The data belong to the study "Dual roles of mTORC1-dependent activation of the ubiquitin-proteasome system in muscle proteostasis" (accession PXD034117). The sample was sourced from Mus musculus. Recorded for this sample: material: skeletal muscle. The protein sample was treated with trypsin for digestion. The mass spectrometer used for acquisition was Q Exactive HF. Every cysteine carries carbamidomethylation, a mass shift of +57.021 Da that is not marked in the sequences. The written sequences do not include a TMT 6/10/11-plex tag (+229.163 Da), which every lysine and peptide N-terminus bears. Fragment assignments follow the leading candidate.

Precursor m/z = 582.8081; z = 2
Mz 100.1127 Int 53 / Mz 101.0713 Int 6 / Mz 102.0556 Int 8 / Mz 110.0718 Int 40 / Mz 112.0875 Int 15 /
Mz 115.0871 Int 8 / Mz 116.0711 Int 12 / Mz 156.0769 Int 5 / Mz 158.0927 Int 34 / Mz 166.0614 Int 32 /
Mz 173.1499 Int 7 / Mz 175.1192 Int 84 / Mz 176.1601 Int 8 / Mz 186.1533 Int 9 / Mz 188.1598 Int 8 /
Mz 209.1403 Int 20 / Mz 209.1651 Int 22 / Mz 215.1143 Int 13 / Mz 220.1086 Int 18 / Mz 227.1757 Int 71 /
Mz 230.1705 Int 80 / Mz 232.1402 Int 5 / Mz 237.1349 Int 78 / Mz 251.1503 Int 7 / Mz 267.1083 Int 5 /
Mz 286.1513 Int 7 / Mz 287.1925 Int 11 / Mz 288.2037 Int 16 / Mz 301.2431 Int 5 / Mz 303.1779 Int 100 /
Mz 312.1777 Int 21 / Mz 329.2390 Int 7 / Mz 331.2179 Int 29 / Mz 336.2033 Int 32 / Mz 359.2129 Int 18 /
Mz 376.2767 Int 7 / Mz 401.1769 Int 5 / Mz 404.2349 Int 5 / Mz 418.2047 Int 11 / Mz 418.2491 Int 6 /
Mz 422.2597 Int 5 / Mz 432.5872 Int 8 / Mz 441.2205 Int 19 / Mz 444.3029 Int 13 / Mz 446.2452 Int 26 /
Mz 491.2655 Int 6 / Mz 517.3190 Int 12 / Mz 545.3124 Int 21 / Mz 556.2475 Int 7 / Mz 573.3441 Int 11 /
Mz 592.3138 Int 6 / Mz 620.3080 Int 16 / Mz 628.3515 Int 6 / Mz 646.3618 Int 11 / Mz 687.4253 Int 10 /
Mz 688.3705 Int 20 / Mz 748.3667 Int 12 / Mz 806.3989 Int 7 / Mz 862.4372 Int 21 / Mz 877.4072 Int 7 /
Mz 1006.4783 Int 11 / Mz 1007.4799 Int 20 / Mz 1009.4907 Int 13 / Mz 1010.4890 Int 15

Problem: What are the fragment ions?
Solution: imm(E) at 102.0556, imm(R-NH3) at 112.0875, y1-NH3 at 158.0927, y1 at 175.1192, y2-NH3 at 215.1143, intact tag at 230.1705, y2 at 232.1402, y3-NH3 at 286.1513, y3 at 303.1779, a1 at 331.2179, b1 at 359.2129, y4-NH3 at 401.1769, y4 at 418.2047, a2 at 418.2491, b2 at 446.2452, a3 at 517.3190, b3 at 545.3124, b4-H2O at 628.3515, b4 at 646.3618, y8 at 806.3989, b6 at 862.4372

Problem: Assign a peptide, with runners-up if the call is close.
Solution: ESVTTDAGR
How sure: firm, 99%
Also possible: -

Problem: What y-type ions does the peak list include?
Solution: y1, y2, y3, y4 and y8.

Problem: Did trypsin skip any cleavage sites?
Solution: It has none.

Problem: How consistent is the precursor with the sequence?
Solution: theoretical_mz=582.8065; error=+2.7 ppm.